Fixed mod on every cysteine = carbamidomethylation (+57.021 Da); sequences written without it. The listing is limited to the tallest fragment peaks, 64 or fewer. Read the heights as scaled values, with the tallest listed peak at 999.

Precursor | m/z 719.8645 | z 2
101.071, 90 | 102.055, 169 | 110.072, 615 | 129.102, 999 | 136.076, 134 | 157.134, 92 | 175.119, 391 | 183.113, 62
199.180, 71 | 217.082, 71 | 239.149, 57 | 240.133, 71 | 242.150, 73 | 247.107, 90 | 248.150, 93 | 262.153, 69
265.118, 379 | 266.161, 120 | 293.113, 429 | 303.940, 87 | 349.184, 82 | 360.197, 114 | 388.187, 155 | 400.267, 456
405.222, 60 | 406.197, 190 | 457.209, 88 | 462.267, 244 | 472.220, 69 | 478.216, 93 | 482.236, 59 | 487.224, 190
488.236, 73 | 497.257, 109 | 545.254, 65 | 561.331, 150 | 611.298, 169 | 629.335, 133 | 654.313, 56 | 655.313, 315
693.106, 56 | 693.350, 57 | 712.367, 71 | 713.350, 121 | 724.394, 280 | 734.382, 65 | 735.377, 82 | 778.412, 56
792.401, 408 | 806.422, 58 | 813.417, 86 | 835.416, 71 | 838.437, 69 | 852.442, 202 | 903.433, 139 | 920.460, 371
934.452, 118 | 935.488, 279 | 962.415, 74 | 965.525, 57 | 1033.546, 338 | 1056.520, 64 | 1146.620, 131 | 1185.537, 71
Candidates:
#1 EYLLQYNDPKR (prob. 90%)
PTMs: none | Calculated mass: 1437.7252 Da | Error: -7.5 ppm | Matched intensity: 38% | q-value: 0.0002 | Source protein: NADH dehydrogenase [ubiquinone] 1 beta subcomplex subunit 4 (Ndufb4, Q9CQC7) | Order taken from the database: E1-Y2, N7-D8, P9-K10
Assigned peaks: y3+ (400.267); b2+ (293.113); y6+ (792.401); y1+ (175.119); a2+ (265.118); y7+ (920.460); y8+ (1033.546); b3+ (406.197); a1+ (102.055); b3-H2O+ (388.187); y7-NH3+ (903.433); immonium Y (136.076); y5+ (629.335); y9+ (1146.620); immonium Q (101.071)
Probably mixed in: KMEGDLNEM(ox)EIQLNHANR/3 at m/z 720.01, with y3+ (360.197); y4+ (497.257); y5+ (611.298); y7+ (852.442); y8+ (965.525)

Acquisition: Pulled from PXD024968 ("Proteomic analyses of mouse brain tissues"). The sample is from Mus musculus. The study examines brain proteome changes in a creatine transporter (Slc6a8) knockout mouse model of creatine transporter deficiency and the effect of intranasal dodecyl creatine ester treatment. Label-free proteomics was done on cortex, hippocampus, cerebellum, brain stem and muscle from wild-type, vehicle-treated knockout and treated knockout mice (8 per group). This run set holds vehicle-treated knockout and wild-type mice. The protease used was trypsin. Instrument = Q Exactive HF; fragmentation = HCD.